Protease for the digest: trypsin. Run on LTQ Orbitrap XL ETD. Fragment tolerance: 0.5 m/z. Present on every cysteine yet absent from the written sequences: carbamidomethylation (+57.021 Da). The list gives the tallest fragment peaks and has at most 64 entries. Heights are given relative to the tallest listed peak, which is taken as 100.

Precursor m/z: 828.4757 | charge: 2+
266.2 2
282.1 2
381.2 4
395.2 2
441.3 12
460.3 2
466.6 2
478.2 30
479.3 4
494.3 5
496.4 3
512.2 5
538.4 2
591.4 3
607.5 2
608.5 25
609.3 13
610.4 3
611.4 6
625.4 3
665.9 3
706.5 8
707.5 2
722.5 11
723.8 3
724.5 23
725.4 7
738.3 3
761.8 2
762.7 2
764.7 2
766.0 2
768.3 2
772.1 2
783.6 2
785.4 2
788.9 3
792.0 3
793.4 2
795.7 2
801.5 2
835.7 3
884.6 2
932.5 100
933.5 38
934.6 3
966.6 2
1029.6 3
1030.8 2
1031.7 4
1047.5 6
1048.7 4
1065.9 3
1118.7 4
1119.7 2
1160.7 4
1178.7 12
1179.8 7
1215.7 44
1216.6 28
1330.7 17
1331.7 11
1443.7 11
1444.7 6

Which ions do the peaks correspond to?
y3+ (381.2); y4+ (478.2); y5+ (609.3); y8+ (932.5); y9+ (1031.7); y10+ (1118.7); y11+ (1215.7); y11++ (608.5); y12+ (1330.7); y12++ (665.9); y13+ (1443.7); b4+ (441.3); b6+ (625.4); b7+ (724.5); b9+ (934.6); b10+ (1047.5); b11+ (1178.7); y4-H2O+ (460.3); y5-H2O+ (591.4); b7-H2O+ (706.5); b10-H2O+ (1029.6); b11-H2O+ (1160.7); y6+ or y13++ (722.5); y4+ iso1 (479.3); y5+ iso1 (610.4); b7-H2O+ iso1 (707.5); b7+ iso1 (725.4); y8+ iso1 (933.5); b10+ iso1 (1048.7); y10+ iso1 (1119.7); b11+ iso1 (1179.8); y11+ iso1 (1216.6); y12+ iso1 (1331.7); y13+ iso1 (1444.7)

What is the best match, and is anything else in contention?
IVIDPSVPLLMPFSK
Match probability: 99%
Other candidates: none in contention

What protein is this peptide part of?
Mucin-associated surface protein (MASP) (TCDM_01989, V5BN56), residues 143 to 157.

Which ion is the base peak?
The signal at m/z 932.5 corresponds to y8+, namely the last 8 residues (PLLMPFSK), charge 1+.

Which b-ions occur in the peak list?
b4, b6, b7, b9, b10 and b11.

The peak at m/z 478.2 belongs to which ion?
It is y4+ at m/z 478.2: the last 4 residues (PFSK), charge 1+.